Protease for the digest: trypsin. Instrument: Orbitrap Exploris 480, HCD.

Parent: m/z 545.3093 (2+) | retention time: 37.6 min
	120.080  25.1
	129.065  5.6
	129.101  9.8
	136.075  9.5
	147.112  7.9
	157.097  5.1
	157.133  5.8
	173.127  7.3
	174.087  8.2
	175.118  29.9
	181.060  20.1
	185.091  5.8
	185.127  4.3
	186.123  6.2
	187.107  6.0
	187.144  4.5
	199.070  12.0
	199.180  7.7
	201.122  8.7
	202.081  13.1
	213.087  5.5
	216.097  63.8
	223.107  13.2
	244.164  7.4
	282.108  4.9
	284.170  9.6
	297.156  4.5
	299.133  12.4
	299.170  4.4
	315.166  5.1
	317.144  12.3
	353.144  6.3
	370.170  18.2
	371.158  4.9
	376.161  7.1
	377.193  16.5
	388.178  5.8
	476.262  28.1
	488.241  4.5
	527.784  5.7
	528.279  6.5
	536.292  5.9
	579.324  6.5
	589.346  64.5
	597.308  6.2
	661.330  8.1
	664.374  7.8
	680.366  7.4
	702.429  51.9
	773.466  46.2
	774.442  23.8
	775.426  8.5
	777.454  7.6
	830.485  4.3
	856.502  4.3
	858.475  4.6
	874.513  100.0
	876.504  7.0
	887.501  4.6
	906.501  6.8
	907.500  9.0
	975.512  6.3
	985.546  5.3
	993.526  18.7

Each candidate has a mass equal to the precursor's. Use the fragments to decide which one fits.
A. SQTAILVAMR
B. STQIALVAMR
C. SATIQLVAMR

A. Matching b and y ions: 10 for A, 6 for B and 5 for C.

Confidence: almost certain, 99%
Peak identities: y1 (175.118), y3 (377.193), y4 (476.262), y5 (589.346), y6 (702.429), y7 (773.466), y8 (874.513), b2 (216.097), b3 (317.144), b4 (388.178), y8-H2O (856.502), y9-NH3 (985.546), b2-NH3 (199.070), b3-H2O (299.133), b4-H2O (370.170), b4-NH3 (371.158), int AI-CO (157.133), int AI (185.127)